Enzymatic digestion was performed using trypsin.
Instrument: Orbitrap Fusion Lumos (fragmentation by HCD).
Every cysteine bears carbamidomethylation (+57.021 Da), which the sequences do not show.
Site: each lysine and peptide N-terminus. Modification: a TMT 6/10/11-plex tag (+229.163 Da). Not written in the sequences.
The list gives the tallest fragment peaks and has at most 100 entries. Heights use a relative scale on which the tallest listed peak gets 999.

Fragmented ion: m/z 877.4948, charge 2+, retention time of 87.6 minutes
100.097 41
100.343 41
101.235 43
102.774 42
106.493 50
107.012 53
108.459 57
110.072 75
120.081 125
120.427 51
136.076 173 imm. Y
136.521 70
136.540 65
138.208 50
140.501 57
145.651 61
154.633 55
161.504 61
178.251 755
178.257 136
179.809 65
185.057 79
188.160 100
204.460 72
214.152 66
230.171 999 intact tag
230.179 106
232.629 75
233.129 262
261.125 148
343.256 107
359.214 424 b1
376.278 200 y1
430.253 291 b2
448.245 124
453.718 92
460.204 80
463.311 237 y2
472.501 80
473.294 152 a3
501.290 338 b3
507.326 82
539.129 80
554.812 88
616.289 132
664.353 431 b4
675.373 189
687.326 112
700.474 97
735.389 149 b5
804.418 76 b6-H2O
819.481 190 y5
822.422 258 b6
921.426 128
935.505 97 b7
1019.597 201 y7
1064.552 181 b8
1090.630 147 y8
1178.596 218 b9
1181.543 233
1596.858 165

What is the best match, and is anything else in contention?
EAAYASLENLSK (firm, 99%)

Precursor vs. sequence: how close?
The calculated m/z equals 877.4905; accordingly, the error equals +4.9 ppm.

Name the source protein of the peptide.
Metal dependent phosphohydrolase (Dhaf_3336, B8G2K4), residues 72 to 83.

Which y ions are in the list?
y1, y2, y5, y7 and y8.

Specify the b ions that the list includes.
b1, b2, b3, b4, b5, b6, b7, b8 and b9.